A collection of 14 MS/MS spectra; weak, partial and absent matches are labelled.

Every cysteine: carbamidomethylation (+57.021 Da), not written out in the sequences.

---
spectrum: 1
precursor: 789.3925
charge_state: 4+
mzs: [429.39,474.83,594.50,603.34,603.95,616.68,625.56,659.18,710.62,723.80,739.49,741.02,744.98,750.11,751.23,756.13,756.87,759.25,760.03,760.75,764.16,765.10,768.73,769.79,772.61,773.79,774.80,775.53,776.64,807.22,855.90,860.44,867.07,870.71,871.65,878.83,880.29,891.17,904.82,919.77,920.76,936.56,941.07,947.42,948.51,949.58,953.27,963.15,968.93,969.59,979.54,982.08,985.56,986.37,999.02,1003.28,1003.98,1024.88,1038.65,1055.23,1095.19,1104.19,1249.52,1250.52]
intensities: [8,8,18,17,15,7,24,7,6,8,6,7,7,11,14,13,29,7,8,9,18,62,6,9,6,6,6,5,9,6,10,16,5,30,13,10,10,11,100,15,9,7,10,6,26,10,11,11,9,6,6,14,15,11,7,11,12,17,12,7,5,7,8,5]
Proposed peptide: HLEELEEKSAT[+79.9663]PPPAEPASLPQEPPKPR
Reliability: uncertain
Next best: HLEELEEKS[+79.9663]ATPPPAEPASLPQEPPKPR [uncertain]
The site of the modification is ambiguous.
Matched peaks for the leading candidate: y8²⁺ (474.83), y5 (594.50), b11-H3PO4²⁺ (625.56), b6 (751.23), prec-H3PO4⁴⁺ (765.10), b7 (880.29), y17²⁺ (904.82), y8 (948.51), y8 13C (949.58), b17²⁺ or y26³⁺ (968.93), b18²⁺ (1003.98), b19-H2O²⁺ (1038.65), b20-H3PO4²⁺ (1055.23), b11-H3PO4 (1249.52), b11-H3PO4 13C (1250.52)

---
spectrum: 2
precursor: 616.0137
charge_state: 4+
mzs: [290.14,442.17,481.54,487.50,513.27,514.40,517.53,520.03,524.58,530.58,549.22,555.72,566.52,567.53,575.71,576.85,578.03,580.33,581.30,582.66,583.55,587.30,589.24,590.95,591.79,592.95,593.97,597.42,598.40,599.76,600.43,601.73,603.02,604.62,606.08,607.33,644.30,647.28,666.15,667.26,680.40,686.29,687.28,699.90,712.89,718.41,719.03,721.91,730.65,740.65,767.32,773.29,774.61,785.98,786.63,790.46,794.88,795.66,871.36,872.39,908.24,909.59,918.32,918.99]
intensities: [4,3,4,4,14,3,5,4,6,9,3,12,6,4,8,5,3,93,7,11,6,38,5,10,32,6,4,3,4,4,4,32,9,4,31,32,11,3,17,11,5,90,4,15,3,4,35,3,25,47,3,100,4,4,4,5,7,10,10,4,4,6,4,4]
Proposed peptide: GS[+79.9663]YGSDPEEEEYRQQLAAHSK
Reliability: uncertain
Next best: GSYGS[+79.9663]DPEEEEYRQQLAAHSK [uncertain]
The site of the modification is ambiguous.
Matched peaks for the leading candidate: b3-H3PO4 (290.14), y4 (442.17), y5 (513.27), y5 13C (514.40), y13³⁺ (530.58), b6-H3PO4 (549.22), prec-H3PO4⁴⁺ (591.79), y10²⁺ (601.73), y15³⁺ (606.08), y16³⁺ (644.30), b6 (647.28), y11²⁺ (666.15), y12²⁺ (730.65), y13²⁺ (794.88)

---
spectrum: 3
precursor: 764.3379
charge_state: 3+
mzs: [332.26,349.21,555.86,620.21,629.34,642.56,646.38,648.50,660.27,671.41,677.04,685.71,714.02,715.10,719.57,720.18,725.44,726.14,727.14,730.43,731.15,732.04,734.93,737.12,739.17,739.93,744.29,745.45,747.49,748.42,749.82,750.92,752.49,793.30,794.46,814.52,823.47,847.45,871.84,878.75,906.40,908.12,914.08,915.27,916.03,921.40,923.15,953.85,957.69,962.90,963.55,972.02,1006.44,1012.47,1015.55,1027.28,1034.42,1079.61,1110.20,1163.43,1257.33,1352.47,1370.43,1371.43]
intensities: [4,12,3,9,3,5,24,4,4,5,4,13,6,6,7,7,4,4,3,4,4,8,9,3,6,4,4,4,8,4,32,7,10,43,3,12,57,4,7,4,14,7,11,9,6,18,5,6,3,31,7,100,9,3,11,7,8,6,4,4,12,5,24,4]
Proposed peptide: SGSSS[+79.9663]PDSEITELKFPSISQD
Reliability: uncertain
Next best: SGSS[+79.9663]SPDSEITELKFPSISQD [outside chance]; S[+79.9663]GSSSPDSEITELKFPSISQD [outside chance]; SGS[+79.9663]SSPDSEITELKFPSISQD [outside chance]
The site of the modification is ambiguous.
Matched peaks for the leading candidate: y3 (349.21), b12-H2O²⁺ (620.21), y6 (646.38), b13²⁺ (685.71), prec-H3PO4³⁺ (732.04), b14²⁺ (749.82), y7 (793.30), y7 13C (794.46), b15-H2O²⁺ (814.52), b15²⁺ (823.47), b16²⁺ (871.84), b17-H2O²⁺ (906.40), b9 (914.08), y8 (921.40), b18-H3PO4²⁺ (923.15), b18-H2O²⁺ (962.90), b18²⁺ (972.02), b19-H2O²⁺ (1006.44), b19²⁺ (1015.55), b10 (1027.28), y9 (1034.42), b20²⁺ (1079.61), y10 (1163.43), b12 (1257.33), b13-H2O (1352.47), b13 (1370.43), b13 13C (1371.43)

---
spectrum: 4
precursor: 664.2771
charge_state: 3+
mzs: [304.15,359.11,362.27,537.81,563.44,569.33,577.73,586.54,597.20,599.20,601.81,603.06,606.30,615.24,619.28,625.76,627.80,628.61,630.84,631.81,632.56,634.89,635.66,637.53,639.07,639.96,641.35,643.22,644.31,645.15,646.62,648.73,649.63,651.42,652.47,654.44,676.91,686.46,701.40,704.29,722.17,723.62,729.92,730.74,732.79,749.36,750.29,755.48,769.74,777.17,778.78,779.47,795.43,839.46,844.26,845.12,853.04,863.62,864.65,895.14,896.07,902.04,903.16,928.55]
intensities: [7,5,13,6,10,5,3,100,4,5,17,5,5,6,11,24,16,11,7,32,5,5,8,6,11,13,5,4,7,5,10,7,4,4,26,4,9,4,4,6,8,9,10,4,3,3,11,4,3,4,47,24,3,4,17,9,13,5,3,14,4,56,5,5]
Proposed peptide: STDMGFT[+79.9663]PPSS[+79.9663]PPTRPR
Reliability: favoured
Next best: STDMGFT[+79.9663]PPS[+79.9663]SPPTRPR [outside chance]
The site of the modification is ambiguous.
Matched peaks for the leading candidate: b3 (304.15), y6²⁺ (362.27), y14³⁺ (563.44), y10²⁺ (586.54), y15³⁺ (601.81), b11-H2O²⁺ (625.76), y11-H3PO4²⁺ (627.80), prec-H3PO4³⁺ (631.81), y16³⁺ (635.66), b6 (639.07), y11²⁺ (676.91), y12-H3PO4²⁺ (701.40), y6 (723.62), y13-H3PO4²⁺ (729.92), y12²⁺ (750.29), y13²⁺ (778.78), y14-H3PO4²⁺ (795.43), y14²⁺ (844.26), y15-H3PO4²⁺ (853.04), y15²⁺ (902.04)

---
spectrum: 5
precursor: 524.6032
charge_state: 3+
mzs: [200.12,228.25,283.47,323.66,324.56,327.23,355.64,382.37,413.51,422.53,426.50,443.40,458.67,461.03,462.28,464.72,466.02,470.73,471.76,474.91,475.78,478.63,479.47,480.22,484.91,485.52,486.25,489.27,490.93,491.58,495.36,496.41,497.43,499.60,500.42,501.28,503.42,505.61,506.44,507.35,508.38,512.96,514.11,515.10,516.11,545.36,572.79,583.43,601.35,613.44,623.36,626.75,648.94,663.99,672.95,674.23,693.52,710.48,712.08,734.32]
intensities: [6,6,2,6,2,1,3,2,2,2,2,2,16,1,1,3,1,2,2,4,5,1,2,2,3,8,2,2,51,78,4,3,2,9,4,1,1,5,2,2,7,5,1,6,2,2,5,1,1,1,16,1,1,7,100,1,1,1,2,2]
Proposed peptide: NIVTPRT[+79.9663]PPPSQGK
Reliability: probable
Next best: NIVT[+79.9663]PRTPPPSQGK [outside chance]
The site of the modification is ambiguous.
Matched peaks for the leading candidate: a2 (200.12), b2 (228.25), prec-H3PO4³⁺ (491.58), b5-H2O (507.35), y10²⁺ (572.79), y11²⁺ (623.36), y12²⁺ (672.95)

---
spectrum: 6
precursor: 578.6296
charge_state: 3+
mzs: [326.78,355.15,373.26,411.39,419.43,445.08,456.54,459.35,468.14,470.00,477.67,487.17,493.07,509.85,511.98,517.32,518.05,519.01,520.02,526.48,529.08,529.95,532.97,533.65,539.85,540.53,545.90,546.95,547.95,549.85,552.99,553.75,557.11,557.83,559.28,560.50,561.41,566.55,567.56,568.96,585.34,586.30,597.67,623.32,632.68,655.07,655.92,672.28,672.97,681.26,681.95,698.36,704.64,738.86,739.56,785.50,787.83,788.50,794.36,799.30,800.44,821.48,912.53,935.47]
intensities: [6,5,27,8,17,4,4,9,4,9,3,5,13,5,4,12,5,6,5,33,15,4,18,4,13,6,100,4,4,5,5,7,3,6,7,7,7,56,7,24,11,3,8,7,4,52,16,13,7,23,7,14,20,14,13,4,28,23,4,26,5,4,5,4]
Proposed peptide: KKS[+79.9663]APETLTLPDPEK
Reliability: probable
Next best: KKSAPET[+79.9663]LTLPDPEK [outside chance]
The site of the modification is ambiguous.
Matched peaks for the leading candidate: y3 (373.26), b8-H3PO4²⁺ (419.43), b8-H2O²⁺ (459.35), b9-H3PO4²⁺ (470.00), b10-H3PO4²⁺ (526.48), prec-H3PO4³⁺ (545.90), b10-H2O²⁺ (566.55), y5 (585.34), y5 13C (586.30), b6-H3PO4 (623.32), y6 (698.36), y13²⁺ (739.56), y7 (799.30), y7 13C (800.44), y8 (912.53), b8 (935.47)

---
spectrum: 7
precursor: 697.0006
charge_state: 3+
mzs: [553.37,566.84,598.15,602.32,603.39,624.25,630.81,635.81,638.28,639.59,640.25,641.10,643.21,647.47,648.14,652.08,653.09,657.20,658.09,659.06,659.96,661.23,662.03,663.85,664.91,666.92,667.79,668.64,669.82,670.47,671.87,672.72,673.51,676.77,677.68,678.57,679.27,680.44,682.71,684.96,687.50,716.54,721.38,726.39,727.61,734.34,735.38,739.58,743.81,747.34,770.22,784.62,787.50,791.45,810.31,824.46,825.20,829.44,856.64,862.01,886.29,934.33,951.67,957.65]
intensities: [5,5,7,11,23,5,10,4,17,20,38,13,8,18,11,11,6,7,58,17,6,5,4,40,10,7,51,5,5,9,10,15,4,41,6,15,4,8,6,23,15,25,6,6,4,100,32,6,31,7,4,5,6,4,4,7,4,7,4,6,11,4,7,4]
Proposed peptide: QQLS[+79.9663]PSPGQEAGILPETEK
Reliability: favoured
Next best: QQLSPS[+79.9663]PGQEAGILPETEK [outside chance]
The site of the modification is ambiguous.
Matched peaks for the leading candidate: b11²⁺ (602.32), y5 (603.39), b12²⁺ (630.81), b13-H2O²⁺ (678.57), y13²⁺ (684.96), b13²⁺ (687.50), y6 (716.54), b6 (721.38), b14²⁺ or b15-H3PO4²⁺ (743.81), y7 (829.44), y9 (957.65)

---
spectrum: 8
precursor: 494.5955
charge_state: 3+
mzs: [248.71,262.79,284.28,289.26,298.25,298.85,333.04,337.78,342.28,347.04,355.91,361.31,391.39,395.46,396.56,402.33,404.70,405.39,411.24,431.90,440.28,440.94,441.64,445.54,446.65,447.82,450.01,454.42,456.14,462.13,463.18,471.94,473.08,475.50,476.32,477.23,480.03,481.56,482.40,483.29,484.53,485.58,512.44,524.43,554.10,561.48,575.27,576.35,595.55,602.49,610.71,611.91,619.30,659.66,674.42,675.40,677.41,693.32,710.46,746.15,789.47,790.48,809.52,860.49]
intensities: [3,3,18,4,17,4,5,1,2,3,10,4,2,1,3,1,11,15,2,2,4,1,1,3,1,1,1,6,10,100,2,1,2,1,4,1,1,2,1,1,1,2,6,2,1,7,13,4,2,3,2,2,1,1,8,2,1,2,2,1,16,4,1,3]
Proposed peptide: RKGS[+79.9663]LADVVDTLK
Reliability: secure
Next best: none in contention
Matched peaks: b5-H3PO4²⁺ (262.79), b6-H3PO4²⁺ (298.25), b7-H3PO4²⁺ (355.91), y3 (361.31), b7²⁺ (404.70), b8-H3PO4²⁺ (405.39), b8²⁺ (454.42), prec-H3PO4³⁺ (462.13), y4 (476.32), y4 13C (477.23), b10-H3PO4²⁺ (512.44), b10²⁺ (561.48), y5 (575.27), y5 13C (576.35), y6 (674.42), b6 (693.32), b7-H3PO4 (710.46), y7 (789.47), b8-H3PO4 (809.52), y8 (860.49)

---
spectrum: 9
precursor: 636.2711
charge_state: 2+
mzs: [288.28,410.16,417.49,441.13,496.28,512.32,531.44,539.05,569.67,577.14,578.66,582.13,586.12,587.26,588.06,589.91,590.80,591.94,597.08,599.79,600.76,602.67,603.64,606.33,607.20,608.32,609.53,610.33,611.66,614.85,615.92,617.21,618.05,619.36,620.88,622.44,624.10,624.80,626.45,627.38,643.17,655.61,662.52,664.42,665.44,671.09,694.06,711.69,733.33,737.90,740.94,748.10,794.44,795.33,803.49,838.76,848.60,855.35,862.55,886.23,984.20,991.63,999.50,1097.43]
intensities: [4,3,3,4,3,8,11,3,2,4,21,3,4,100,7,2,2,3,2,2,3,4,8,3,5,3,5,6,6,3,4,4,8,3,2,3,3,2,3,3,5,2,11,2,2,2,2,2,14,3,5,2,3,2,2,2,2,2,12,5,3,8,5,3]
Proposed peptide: S[+79.9663]IEEAMNEIR
Reliability: secure
Next best: none in contention
Matched peaks: y2 (288.28), b3 (410.16), y3 (417.49), b5-H3PO4 (512.32), y4 (531.44), prec-H3PO4²⁺ (587.26), b5 (610.33), y5 (662.52), y6 (733.33), b7 (855.35), y7 (862.55), y8 (991.63), b9-H3PO4 (999.50)

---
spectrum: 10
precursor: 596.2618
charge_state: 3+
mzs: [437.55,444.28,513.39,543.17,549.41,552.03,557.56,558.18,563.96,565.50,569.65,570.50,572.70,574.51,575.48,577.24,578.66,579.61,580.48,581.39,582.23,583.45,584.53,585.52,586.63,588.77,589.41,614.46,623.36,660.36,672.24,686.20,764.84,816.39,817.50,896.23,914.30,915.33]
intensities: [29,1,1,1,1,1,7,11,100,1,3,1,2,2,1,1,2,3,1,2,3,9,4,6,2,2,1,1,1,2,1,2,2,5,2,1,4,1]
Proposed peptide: ARTDS[+79.9663]TSDGRPAWMR
Reliability: favoured
Next best: ARTDSTS[+79.9663]DGRPAWMR [outside chance]; ARTDST[+79.9663]SDGRPAWMR [outside chance]
The site of the modification is ambiguous.
Matched peaks for the leading candidate: y7²⁺ or b9-H3PO4²⁺ (437.55), prec-H3PO4³⁺ (563.96), y14³⁺ (572.70), b8 (914.30), b8 13C (915.33)

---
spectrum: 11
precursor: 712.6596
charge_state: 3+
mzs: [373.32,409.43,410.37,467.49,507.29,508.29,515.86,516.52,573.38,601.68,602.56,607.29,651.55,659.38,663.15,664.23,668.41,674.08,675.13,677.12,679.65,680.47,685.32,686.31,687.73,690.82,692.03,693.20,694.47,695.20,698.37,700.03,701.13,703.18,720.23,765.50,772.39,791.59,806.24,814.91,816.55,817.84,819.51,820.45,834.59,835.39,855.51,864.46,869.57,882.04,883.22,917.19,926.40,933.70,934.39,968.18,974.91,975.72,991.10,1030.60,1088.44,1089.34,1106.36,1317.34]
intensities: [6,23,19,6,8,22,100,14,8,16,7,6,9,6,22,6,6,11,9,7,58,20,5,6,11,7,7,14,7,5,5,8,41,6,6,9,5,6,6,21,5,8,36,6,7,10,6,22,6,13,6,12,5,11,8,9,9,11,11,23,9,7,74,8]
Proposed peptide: QPS[+79.9663]LDVDVGDPNPDVVSFR
Reliability: secure
Next best: none in contention
Matched peaks: y3 (409.43), y8²⁺ (467.49), y4 (508.29), y9²⁺ (515.86), y10²⁺ (573.38), y5 (607.29), y12²⁺ (651.55), prec-H3PO4³⁺ (679.65), b6 (720.23), b14²⁺ (765.50), b15²⁺ (814.91), y7 (819.51), y7 13C (820.45), b7 (835.39), b16-H2O²⁺ (855.51), b16²⁺ (864.46), y8 (933.70), b8 (934.39), y9 (1030.60), b10-H2O (1088.44), b10-H2O 13C (1089.34), b10 (1106.36)

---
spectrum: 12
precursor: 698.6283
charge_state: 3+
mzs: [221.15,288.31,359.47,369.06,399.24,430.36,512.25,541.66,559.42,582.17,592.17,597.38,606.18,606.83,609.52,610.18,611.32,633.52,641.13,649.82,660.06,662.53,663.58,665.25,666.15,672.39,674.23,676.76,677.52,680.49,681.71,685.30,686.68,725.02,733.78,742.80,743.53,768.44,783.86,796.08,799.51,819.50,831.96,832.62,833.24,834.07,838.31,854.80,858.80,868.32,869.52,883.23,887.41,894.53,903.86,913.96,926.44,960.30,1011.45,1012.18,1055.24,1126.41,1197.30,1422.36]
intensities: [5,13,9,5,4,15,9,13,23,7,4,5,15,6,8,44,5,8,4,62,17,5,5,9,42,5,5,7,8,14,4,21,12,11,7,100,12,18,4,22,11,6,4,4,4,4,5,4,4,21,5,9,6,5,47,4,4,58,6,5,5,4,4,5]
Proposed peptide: SES[+79.9663]LIDASEDS[+79.9663]QLEAAIR
Reliability: probable
Next best: S[+79.9663]ESLIDASEDS[+79.9663]QLEAAIR [outside chance]
The site of the modification is ambiguous.
Matched peaks for the leading candidate: y2 (288.31), y3 (359.47), b4-H3PO4 (399.24), y4 (430.36), b5-H3PO4 (512.25), y9²⁺ (541.66), y5 (559.42), b5-H2O (592.17), y10-H2O²⁺ (597.38), y10²⁺ (606.18), b5 (610.18), b5 13C (611.32), y11²⁺ (649.82), prec-H3PO4³⁺ (666.15), y6 (672.39), y12²⁺ (685.30), y13²⁺ (742.80), b13²⁺ (768.44), b14-H3PO4²⁺ (783.86), b7 (796.08), y14²⁺ (799.51), b15-H3PO4²⁺ (819.50), b16-H3PO4²⁺ (854.80), b15²⁺ (868.32), b8 (883.23), b16²⁺ (903.86), b17²⁺ (960.30), b12 (1422.36)

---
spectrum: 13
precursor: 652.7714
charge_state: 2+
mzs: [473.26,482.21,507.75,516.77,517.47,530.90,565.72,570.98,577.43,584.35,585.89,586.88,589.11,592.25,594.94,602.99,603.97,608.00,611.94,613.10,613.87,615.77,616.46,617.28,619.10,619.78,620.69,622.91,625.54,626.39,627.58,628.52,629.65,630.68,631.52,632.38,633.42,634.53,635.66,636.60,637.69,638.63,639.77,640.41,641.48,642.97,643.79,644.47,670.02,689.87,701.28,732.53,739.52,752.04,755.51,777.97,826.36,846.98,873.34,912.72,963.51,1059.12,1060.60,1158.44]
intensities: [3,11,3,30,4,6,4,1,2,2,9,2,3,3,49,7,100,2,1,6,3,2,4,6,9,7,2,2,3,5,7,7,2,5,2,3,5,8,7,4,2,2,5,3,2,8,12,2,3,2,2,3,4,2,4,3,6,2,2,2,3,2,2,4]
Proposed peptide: SSS[+79.9663]HSFCSVVK
Reliability: uncertain
Next best: S[+79.9663]SSHSFCSVVK [outside chance]; SS[+79.9663]SHSFCSVVK [outside chance]
The site of the modification is ambiguous.
Matched peaks for the leading candidate: y8²⁺ (482.21), y9-H3PO4²⁺ (516.77), y5 (592.25), prec-H3PO4²⁺ (603.97), prec-H2O²⁺ (643.79), y6 (739.52), y7 (826.36), y8 (963.51), b10-H3PO4 (1060.60), b10 (1158.44)

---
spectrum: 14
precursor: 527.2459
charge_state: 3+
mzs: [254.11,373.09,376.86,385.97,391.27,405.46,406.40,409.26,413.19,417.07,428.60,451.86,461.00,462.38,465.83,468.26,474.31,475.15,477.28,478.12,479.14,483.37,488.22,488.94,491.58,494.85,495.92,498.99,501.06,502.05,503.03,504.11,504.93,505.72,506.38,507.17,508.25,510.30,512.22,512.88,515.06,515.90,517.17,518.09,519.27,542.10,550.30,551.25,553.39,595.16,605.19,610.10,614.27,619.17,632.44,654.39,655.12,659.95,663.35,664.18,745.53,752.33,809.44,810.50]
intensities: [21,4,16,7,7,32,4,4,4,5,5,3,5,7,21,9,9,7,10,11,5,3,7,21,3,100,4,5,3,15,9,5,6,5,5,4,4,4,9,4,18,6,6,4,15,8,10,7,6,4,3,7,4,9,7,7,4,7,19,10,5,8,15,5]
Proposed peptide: not identified

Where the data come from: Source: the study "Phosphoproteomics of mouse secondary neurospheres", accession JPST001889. Origin (species): Mus musculus. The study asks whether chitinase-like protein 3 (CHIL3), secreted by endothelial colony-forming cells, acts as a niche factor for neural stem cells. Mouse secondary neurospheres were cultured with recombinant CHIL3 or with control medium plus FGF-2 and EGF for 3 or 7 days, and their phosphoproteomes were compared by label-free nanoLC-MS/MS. enzyme=trypsin. The mass spectrometer used for acquisition was LTQ Orbitrap. Fragment masses are of low resolution, good to about 0.5 m/z.